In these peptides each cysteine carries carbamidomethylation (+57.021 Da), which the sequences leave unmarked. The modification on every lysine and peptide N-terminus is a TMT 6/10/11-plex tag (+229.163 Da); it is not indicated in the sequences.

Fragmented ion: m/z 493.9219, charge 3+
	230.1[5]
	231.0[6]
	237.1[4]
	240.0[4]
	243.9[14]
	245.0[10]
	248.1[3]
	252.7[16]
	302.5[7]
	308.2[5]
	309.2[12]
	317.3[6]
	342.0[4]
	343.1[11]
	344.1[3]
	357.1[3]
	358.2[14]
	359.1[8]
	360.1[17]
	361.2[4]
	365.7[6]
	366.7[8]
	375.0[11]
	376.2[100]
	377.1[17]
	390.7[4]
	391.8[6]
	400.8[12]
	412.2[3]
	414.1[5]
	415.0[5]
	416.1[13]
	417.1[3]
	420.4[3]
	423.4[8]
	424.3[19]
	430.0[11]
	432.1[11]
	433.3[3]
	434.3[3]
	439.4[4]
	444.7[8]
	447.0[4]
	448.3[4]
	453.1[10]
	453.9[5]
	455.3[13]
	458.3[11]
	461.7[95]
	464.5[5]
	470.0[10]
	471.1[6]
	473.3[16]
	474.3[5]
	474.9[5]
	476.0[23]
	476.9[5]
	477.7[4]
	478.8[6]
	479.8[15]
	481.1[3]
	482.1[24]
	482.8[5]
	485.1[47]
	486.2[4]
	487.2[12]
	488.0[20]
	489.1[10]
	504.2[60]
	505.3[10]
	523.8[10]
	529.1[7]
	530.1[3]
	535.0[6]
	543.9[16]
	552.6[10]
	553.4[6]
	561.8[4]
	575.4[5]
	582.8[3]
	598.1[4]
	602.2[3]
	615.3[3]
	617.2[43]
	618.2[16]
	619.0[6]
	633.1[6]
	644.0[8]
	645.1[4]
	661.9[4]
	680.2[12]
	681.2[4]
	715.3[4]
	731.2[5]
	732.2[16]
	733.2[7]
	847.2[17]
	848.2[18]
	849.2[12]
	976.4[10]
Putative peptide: QMQDDEQK [0.99]
PTMs: only the fixed ones
Elemental formula: C55[13C]8H104N14[15N]2O22S
Bond coverage: 6 of 7
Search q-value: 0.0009
From protein: Paralemmin-1 (PALM, O75781)
Position in protein: 73-80
Observed mass: 1478.744 Da
Annotated peaks: 376.2 [y1] | 504.2 [y2] | 252.7 [y2²⁺] | 432.1 [y5²⁺] | 561.8 [y7²⁺] | 617.2 [b3] | 732.2 [b4] | 424.3 [b5²⁺] | 976.4 [b6] | 615.3 [y3-H2O] | 479.8 [b6-H2O²⁺] | 543.9 [b7-H2O²⁺] | 358.2 [b1 or y1-H2O] | 487.2 [y2-NH3 or y6-H2O²⁺] | 552.6 [b7²⁺ or y7-H2O²⁺] | 377.1 [y1 isotope] | 505.3 [y2 isotope] | 618.2 [b3 isotope] | 733.2 [b4 isotope]

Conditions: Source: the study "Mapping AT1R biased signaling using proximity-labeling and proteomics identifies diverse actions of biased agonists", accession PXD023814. Sample source (organism): Homo sapiens. Sample conditions: material: cells (streptavidin-enriched proximity-labeled proteins); genotype: doxycycline-inducible AT1R-APEX overexpression; extract: biotin-streptavidin enrichment; method: TMT multiplexed labeling, Orbitrap. Cleavage enzyme: trypsin. Fragmentation technique: CID. The fragment scans are low resolution (about ±0.5 m/z).